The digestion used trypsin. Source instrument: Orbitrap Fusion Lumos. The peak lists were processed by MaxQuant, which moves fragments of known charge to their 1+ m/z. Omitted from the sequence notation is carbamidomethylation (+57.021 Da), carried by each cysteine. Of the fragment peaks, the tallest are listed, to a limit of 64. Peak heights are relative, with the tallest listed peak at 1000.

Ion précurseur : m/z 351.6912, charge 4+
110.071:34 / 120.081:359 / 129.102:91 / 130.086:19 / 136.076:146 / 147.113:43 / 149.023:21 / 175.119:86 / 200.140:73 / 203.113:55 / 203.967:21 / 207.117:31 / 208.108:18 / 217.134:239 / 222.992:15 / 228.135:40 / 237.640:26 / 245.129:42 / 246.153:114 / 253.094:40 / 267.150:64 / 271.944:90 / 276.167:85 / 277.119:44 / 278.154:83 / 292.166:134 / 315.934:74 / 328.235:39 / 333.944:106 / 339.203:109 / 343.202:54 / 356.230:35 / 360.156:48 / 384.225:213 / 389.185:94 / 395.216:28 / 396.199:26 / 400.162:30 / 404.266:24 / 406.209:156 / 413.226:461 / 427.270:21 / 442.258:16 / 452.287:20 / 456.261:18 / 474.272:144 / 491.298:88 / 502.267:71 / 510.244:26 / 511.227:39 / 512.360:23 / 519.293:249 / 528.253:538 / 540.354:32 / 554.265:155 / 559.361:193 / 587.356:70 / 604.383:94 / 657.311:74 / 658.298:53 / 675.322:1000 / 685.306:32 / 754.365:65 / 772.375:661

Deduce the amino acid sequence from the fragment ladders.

Converting the precursor at m/z 351.6912 (4+) to neutral mass gives 1402.736 Da.

The y-ion series, read from the C-terminus, with a start of 19.018 (water plus a proton):
y1 175.119: +156.101 = R
y2 276.167: +101.048 = T
y3 413.226: +137.059 = H
y4 528.253: +115.027 = D
y5 675.322: +147.069 = F
y6 772.375: +97.053 = P
The whole peptide (MH+) lies 631.37 above the last y ion, matching a gap that this step does not resolve

b ladder from the N-terminus, baseline proton = 1.007:
b2 292.166: +291.159 = possibly K + Y
b3 406.209: +114.043 = N
b4 519.293: +113.084 = L/I

Between the cleavages of b 519.293 and y 772.375, by the precursor mass: 113.08 = L/I

These singly charged ions give only part of the sequence: <gap 291.159>NLLPFDHTR. Leu and Ile weigh the same, so both are written L.

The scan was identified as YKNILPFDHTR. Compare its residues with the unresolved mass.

- YK: calculated 291.158, observed 291.159
Peptide mass: 1402.736 Da (calculated).

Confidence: 0.99
Peak assignments:
m/z 110.071: imm(H)
m/z 120.081: imm(F)
m/z 136.076: imm(Y)
m/z 175.119: y1
m/z 200.140: NI-CO internal
m/z 207.117: y3++
m/z 217.134: PF-CO internal
m/z 228.135: NI internal
m/z 245.129: PF internal
m/z 253.094: DH internal
m/z 276.167: y2
m/z 292.166: b2
m/z 356.230: KNI internal
m/z 360.156: PFD internal
m/z 389.185: b3-NH3
m/z 395.216: y3-H2O
m/z 396.199: y3-NH3
m/z 400.162: FDH internal
m/z 406.209: b3
m/z 413.226: y3
m/z 491.298: a4
m/z 502.267: b4-NH3
m/z 510.244: y4-H2O
m/z 511.227: y4-NH3
m/z 519.293: b4
m/z 528.253: y4
m/z 657.311: y5-H2O
m/z 658.298: y5-NH3
m/z 675.322: y5
m/z 754.365: y6-H2O
m/z 772.375: y6